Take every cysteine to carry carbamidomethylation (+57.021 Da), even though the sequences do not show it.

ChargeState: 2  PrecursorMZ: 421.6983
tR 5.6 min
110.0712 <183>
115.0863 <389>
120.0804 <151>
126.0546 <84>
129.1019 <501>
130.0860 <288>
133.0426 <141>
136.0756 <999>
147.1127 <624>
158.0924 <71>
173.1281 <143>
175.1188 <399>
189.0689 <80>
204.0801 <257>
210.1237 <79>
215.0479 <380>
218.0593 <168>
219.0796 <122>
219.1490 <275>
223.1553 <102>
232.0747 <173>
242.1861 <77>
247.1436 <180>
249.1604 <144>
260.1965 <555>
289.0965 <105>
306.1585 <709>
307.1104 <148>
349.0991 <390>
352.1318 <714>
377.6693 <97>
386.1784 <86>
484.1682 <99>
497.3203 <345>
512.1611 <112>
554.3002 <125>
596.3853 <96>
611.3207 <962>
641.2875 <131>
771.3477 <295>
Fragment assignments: 129.1019: y1-H2O+ | 130.0860: y1-NH3+ | 133.0426: imm. C(cam) | 136.0756: imm. Y | 147.1127: y1+ | 189.0689: GM internal | 204.0801: a2+ | 218.0593: CG internal | 232.0747: b2+ | 242.1861: y2-H2O+ | 260.1965: y2+ | 289.0965: b3+ | 349.0991: CGM internal | 352.1318: GMY internal | 377.6693: y6-NH3++ | 386.1784: y6++ | 512.1611: CGMY internal | 554.3002: y4+ | 611.3207: y5+ | 771.3477: y6+
Possible identities: {"ACGMYLK": "98%"}
Modified residues: only the fixed ones; Elemental formula: C36H59N9O10S2; Monoisotopic mass: 841.3826 Da; Error: -0.7 ppm; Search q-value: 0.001; Precursor neutral mass: 841.382 Da; Order taken from the database: M4-Y5

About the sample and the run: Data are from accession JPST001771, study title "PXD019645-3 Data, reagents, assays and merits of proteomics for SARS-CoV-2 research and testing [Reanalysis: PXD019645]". Experimental condition: material: cells. The protease here was trypsin. Note that the instrument was Orbitrap Fusion Lumos.